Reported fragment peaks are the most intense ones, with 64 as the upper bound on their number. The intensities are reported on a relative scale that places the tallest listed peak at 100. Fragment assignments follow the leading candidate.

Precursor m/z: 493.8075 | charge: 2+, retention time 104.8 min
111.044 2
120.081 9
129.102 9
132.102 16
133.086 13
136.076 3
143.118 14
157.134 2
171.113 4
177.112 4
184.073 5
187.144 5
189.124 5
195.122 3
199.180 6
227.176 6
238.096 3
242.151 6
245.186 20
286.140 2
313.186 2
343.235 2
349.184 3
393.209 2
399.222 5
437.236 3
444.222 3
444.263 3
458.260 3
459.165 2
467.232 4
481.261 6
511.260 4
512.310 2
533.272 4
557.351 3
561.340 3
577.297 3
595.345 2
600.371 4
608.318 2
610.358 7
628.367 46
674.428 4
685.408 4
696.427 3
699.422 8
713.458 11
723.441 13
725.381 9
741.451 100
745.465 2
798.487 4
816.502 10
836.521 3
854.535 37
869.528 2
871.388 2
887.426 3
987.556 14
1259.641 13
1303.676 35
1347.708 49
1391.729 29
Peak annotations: {"a2": 143.12, "y8": 816.50, "b3": 242.15, "y2": 189.12, "b7": 685.41, "b8": 798.49, "y6": 674.43, "b2": 171.11, "y5": 561.34, "y7": 745.47, "b9": 869.53, "b4": 313.19}
Top hit: GLAALKMLAV (good, 90%)
Mods: none
Molecular formula: C45H83N11O11S
Calculated mass: 985.5994 Da
Precursor mass error: +1.0 ppm
Matched intensity: 10%
Backbone bonds with an ion: 7 of 9
Source protein: Cullin-9 (CUL9, Q8IWT3)
Protein's organism: Homo sapiens

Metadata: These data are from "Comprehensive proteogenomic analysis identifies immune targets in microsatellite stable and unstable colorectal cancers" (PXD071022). The sample was taken from Homo sapiens. Sample details: material: primary tumor tissue (colon); clinical group: colorectal adenocarcinoma; extract: HLA class I peptides (W6/32 immunoprecipitation). Peptides analyzed as is, no protease digest. MS/MS acquired on Orbitrap Ascend.